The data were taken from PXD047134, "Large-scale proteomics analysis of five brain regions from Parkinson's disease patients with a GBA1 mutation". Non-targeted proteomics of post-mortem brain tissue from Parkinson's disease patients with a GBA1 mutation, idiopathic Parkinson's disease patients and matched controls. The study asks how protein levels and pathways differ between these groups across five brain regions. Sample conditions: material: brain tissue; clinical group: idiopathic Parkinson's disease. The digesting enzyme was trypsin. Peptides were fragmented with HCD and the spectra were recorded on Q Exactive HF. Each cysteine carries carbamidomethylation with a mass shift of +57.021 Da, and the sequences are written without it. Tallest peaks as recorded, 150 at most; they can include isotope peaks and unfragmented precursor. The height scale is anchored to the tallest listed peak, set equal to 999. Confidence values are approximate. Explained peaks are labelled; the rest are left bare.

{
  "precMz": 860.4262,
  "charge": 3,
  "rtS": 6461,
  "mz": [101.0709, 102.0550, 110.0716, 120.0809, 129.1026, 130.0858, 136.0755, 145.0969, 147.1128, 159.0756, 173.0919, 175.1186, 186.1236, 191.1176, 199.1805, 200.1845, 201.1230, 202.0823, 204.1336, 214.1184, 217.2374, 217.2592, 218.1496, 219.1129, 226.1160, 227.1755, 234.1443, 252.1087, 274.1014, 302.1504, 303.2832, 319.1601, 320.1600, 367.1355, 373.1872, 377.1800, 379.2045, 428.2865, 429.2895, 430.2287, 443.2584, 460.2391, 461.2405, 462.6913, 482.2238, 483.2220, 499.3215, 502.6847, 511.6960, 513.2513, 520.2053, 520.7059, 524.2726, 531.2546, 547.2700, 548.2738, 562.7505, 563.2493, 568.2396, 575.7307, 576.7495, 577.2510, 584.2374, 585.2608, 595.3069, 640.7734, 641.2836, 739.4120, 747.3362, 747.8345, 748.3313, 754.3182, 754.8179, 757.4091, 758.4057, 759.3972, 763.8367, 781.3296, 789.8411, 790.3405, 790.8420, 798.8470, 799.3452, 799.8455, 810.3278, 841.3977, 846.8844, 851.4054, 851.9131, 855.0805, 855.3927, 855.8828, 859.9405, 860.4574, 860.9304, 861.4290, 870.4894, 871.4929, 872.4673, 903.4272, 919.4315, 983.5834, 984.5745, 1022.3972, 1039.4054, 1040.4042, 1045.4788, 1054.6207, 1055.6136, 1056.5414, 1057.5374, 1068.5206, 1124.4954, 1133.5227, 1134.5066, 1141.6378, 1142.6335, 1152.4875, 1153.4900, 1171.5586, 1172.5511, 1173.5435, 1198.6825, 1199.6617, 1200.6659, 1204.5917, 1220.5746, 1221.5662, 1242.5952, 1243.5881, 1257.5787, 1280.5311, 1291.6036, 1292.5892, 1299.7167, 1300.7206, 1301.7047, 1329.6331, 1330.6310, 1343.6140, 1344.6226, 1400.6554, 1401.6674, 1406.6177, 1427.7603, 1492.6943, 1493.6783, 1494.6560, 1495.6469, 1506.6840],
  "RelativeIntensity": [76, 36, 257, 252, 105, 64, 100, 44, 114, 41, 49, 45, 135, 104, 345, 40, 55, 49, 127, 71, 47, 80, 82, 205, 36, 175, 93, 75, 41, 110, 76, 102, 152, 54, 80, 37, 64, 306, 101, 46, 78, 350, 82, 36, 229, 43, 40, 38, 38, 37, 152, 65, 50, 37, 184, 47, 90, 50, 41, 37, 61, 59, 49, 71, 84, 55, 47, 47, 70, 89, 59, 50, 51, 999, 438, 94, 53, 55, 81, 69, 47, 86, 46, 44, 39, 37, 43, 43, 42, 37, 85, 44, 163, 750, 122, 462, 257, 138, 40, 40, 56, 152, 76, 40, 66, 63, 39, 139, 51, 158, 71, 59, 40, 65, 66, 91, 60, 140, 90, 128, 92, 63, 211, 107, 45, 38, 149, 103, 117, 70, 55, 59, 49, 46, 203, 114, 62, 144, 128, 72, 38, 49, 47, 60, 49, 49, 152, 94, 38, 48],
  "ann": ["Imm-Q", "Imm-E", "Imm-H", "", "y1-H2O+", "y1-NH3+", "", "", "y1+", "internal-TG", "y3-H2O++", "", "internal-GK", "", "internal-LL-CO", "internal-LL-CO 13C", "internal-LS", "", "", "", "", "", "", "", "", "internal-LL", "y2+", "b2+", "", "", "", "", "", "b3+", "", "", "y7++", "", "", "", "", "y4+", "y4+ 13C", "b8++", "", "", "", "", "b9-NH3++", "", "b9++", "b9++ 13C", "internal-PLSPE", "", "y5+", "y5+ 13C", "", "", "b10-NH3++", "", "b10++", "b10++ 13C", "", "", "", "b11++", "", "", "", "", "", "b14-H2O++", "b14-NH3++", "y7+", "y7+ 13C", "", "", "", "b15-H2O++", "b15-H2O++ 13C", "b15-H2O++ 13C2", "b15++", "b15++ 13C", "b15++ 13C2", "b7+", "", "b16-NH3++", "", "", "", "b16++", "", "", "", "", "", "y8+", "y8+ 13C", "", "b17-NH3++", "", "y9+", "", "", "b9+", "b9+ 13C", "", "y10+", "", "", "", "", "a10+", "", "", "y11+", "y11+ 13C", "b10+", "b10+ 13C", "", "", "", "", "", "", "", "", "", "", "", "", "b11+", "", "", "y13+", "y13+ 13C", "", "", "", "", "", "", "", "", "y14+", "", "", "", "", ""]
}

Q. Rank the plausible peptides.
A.
1. HNDGKEENDIQTGSALLPLSPESK: 0.99

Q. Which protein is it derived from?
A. Receptor-type tyrosine-protein phosphatase zeta (PTPRZ1, P23471), residues 1515 to 1538.

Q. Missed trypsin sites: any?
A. 1 altogether: after K5.

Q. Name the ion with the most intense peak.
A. The annotation at m/z 757.4091 is y7+, which stands for the last 7 residues (PLSPESK), charge 1+.